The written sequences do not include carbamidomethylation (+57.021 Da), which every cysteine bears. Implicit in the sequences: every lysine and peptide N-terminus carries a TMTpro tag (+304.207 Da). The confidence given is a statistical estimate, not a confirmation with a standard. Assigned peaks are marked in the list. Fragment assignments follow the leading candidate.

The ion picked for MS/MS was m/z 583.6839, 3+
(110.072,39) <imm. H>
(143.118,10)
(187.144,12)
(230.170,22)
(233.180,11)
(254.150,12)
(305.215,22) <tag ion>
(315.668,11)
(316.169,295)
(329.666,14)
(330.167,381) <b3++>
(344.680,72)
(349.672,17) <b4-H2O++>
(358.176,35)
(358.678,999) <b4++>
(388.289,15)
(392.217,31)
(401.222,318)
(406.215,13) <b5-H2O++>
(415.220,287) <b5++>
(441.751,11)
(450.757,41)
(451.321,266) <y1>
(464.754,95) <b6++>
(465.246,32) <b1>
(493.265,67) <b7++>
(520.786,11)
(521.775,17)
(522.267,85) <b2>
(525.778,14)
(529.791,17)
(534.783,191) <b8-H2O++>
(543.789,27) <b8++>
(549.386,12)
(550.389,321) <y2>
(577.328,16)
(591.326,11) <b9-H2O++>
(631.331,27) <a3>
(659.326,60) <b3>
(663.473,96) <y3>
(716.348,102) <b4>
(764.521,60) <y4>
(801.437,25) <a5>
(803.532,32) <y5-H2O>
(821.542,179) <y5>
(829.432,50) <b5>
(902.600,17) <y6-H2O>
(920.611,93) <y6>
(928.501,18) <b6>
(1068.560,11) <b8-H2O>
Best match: CGHGIVGTIVK
Estimated probability: 0.99
Next best: none
Molecular formula: C65[13C]14H135N17[15N]4O20S
Precursor error: +2.0 ppm
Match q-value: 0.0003
Species: Mus musculus
Measured neutral mass: 1748.030 Da

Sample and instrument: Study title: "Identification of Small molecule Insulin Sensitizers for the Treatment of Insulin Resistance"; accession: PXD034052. Sample organism: Mus musculus. Enzymatic digestion was performed using trypsin. Instrument: Orbitrap Eclipse; fragmentation: HCD.